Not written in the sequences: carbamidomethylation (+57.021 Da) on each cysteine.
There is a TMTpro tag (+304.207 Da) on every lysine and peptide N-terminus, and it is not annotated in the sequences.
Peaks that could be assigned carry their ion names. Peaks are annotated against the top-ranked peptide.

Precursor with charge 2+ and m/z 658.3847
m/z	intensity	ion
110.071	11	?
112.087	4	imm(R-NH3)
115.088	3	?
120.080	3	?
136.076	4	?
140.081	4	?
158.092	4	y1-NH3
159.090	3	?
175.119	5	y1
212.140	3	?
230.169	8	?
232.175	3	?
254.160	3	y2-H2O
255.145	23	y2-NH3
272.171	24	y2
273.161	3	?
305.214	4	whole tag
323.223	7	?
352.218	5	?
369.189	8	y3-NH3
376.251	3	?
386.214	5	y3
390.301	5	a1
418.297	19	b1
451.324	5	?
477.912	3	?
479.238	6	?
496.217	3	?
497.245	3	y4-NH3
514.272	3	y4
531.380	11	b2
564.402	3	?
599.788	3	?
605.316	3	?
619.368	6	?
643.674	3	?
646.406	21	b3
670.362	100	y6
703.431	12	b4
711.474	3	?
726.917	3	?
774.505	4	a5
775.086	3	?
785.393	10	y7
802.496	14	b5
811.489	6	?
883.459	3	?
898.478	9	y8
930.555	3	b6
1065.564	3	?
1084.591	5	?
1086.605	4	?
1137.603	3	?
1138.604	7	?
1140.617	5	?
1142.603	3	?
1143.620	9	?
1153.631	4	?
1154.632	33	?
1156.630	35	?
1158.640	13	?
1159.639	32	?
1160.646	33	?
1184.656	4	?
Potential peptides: {"LLDGVQNPR": 0.99}
Molecular formula: C51[13C]7H99N15[15N]2O17
Calculated monoisotopic mass: 1314.7580 Da
Error: -2.4 ppm
From protein: Complement C3 (C3, P01024)
Species: Homo sapiens
Precursor neutral mass: 1314.755 Da
Peptide ends: one end was not made by the enzyme

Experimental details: Sample source (organism): Homo sapiens. Recorded for this sample: run type: fraction series; material: spinal cord tissue; extract: high-pH reversed-phase peptide fraction; fraction: 86. Cleavage enzyme: trypsin. Acquisition details: instrument Orbitrap Astral, fragmentation HCD.